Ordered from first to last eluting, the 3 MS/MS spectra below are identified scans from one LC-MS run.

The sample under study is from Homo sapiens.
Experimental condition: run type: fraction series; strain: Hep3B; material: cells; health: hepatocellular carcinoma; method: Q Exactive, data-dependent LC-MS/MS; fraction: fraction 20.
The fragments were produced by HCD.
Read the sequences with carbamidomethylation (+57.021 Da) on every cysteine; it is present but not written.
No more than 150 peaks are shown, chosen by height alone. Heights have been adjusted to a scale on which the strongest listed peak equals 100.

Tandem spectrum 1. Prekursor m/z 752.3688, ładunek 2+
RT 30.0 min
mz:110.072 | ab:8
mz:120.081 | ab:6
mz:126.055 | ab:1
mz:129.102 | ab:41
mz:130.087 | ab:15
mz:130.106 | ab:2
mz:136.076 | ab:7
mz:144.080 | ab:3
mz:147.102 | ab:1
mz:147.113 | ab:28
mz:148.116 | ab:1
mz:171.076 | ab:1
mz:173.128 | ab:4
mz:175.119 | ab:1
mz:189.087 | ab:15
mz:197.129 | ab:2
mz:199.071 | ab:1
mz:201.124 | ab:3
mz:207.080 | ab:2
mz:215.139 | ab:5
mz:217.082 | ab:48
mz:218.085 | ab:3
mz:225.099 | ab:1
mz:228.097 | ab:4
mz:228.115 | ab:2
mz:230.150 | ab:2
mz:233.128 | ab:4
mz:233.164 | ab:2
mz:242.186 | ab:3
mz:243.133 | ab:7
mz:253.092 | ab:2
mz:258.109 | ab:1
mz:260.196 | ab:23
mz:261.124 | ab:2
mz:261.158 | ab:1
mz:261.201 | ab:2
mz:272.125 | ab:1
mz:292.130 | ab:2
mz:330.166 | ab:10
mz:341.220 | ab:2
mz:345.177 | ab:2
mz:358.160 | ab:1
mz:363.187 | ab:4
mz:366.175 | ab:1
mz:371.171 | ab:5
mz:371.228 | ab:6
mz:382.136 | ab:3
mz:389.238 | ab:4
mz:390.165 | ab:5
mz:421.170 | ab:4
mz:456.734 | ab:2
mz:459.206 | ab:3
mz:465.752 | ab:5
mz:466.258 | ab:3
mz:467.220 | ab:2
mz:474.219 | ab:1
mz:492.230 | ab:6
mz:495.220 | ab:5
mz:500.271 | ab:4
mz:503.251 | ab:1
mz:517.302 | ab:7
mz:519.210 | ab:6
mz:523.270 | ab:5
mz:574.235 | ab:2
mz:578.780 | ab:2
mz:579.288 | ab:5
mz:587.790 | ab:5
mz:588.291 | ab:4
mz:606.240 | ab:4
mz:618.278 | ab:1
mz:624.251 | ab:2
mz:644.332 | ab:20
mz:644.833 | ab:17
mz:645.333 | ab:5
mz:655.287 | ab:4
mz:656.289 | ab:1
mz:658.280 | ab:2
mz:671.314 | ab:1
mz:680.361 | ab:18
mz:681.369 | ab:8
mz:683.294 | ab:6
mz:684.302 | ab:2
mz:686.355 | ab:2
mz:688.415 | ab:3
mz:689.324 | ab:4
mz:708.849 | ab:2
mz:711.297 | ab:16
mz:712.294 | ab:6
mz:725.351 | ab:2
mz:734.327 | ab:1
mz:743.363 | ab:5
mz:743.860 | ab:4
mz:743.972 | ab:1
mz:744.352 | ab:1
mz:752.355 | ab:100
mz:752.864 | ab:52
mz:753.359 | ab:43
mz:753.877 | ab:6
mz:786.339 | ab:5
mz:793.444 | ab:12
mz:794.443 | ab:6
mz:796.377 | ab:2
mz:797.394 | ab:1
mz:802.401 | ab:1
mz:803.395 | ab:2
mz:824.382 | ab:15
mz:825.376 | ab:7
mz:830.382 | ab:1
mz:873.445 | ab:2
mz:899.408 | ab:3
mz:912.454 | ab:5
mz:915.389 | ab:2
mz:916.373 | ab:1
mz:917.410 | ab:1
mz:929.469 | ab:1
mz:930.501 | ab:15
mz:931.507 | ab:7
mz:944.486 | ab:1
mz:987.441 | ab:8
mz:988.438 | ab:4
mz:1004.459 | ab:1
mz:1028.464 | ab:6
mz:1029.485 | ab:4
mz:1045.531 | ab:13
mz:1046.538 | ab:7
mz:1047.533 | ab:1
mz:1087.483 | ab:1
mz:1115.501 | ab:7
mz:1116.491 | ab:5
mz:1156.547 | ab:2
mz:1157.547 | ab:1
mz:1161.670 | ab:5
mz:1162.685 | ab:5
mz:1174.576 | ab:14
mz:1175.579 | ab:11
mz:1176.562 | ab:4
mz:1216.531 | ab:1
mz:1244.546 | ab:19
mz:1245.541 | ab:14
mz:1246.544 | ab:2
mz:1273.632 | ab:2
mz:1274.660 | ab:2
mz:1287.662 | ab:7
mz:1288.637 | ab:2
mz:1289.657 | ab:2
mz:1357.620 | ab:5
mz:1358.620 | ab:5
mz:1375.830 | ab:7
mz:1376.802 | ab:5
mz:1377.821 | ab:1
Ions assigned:
110.072 → imm(H)
129.102 → y1-18
130.087 → y1-17
130.106 → y1-18 13C
136.076 → imm(Y)
147.113 → y1
148.116 → y1 13C
189.087 → a2
199.071 → b2-18
215.139 → EI-28 internal
217.082 → b2
218.085 → b2 13C
225.099 → DH-28 internal
242.186 → y2-18
243.133 → EI internal
253.092 → DH internal
258.109 → QE internal
260.196 → y2
261.201 → y2 13C
292.130 → YQ internal
330.166 → b3
358.160 → IED internal
366.175 → DHI internal
371.228 → y3-18
382.136 → EDH internal
389.238 → y3
421.170 → YQE internal
459.206 → b4
465.752 → y7(2+)
466.258 → y7(2+) 13C
495.220 → IEDH internal
500.271 → y4-17
517.302 → y4
523.270 → y8(2+)
574.235 → b5
578.780 → y9-18(2+)
587.790 → y9(2+)
588.291 → y9(2+) 13C
644.332 → y10(2+)
644.833 → y10(2+) 13C
645.333 → y10(2+) 13C2
680.361 → y5
681.369 → y5 13C
708.849 → y11(2+)
711.297 → b6
712.294 → b6 13C
743.363 → p-18(2+)
743.860 → p-18(2+) 13C
793.444 → y6
794.443 → y6 13C
824.382 → b7
930.501 → y7
931.507 → y7 13C
987.441 → b8
988.438 → b8 13C
1045.531 → y8
1046.538 → y8 13C
1047.533 → y8 13C2
1115.501 → b9
1156.547 → y9-18
1157.547 → y9-18 13C
1174.576 → y9
1175.579 → y9 13C
1244.546 → b10
1245.541 → b10 13C
1246.544 → b10 13C2
1287.662 → y10
1357.620 → b11
1358.620 → b11 13C
Rank 1: SEIEDHIYQELK
Confidence in the match: firm
Next best: none

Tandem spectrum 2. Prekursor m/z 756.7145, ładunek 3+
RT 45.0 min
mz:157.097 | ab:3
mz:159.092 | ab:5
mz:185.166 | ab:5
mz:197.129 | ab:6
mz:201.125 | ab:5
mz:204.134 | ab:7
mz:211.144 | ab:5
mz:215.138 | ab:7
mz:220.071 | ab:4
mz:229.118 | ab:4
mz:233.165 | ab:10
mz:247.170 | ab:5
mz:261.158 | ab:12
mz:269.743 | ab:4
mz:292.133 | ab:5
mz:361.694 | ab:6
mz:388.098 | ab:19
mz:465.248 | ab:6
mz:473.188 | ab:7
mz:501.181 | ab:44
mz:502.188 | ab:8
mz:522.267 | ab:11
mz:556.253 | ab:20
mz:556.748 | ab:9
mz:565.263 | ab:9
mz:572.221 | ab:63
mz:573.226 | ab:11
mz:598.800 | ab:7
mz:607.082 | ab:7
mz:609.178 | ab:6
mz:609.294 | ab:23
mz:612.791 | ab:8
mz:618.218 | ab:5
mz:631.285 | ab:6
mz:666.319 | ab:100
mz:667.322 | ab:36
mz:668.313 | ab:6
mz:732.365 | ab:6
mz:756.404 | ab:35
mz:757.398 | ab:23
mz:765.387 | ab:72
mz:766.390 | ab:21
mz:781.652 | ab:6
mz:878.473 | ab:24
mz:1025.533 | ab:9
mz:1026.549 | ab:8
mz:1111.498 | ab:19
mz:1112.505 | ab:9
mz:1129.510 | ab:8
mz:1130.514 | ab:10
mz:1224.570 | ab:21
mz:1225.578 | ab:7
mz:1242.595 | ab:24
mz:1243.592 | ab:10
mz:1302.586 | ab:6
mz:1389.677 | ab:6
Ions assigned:
157.097 → VG internal
201.125 → SL internal
204.134 → y2
215.138 → a2
261.158 → y3
465.248 → y5
522.267 → y6
556.253 → b9-18(2+)
565.263 → b9(2+)
609.294 → y7
612.791 → b10-18(2+)
666.319 → y8
667.322 → y8 13C
765.387 → y9
766.390 → y9 13C
878.473 → y10
1025.533 → y11
1111.498 → b9-18
1112.505 → b9-18 13C
1129.510 → b9
1130.514 → b9 13C
1224.570 → b10-18
1225.578 → b10-18 13C
1242.595 → b10
1243.592 → b10 13C
1389.677 → b11
Rank 1: ELICHNQFSLFLVGSGGFGGK as its M+1 isotope
Confidence in the match: good
Next best: none

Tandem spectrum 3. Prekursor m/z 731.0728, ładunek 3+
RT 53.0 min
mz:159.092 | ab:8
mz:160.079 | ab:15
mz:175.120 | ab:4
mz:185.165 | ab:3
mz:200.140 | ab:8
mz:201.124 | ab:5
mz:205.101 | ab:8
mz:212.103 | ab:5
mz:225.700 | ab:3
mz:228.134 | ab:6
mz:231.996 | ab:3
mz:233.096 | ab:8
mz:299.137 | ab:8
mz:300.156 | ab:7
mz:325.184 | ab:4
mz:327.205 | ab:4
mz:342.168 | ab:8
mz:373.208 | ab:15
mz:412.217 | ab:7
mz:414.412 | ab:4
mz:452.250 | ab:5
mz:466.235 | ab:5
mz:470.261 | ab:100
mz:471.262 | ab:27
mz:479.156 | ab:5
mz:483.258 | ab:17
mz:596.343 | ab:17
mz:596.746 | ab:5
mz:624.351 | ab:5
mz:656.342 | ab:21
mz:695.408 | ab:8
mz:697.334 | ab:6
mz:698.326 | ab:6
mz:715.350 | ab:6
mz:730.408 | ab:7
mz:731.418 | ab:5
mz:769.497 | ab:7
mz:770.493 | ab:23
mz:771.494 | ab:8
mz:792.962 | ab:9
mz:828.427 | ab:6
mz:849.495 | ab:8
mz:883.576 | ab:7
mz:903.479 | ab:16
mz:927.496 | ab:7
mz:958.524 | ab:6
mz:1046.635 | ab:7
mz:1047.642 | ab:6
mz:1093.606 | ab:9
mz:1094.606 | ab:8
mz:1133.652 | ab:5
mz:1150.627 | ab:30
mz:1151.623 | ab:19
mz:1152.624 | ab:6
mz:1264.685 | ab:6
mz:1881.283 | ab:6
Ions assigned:
159.092 → imm(W)
200.140 → NI-28 internal
205.101 → a2
212.103 → PN internal
228.134 → NI internal
233.096 → b2
299.137 → PSN internal
373.208 → y3
412.217 → PSNI internal
452.250 → y4-18
470.261 → y4
471.262 → y4 13C
483.258 → PSNIA internal
596.343 → PSNIAI internal
624.351 → PNLLW internal
656.342 → y5
697.334 → b7-18
698.326 → b7-17
715.350 → b7
828.427 → b8
927.496 → b9
1093.606 → y9
1094.606 → y9 13C
1150.627 → y10
1151.623 → y10 13C
1152.624 → y10 13C2
Rank 1: MTPSNIAIVLGPNLLWPPEK as its M+1 isotope
Confidence in the match: good
Next best: none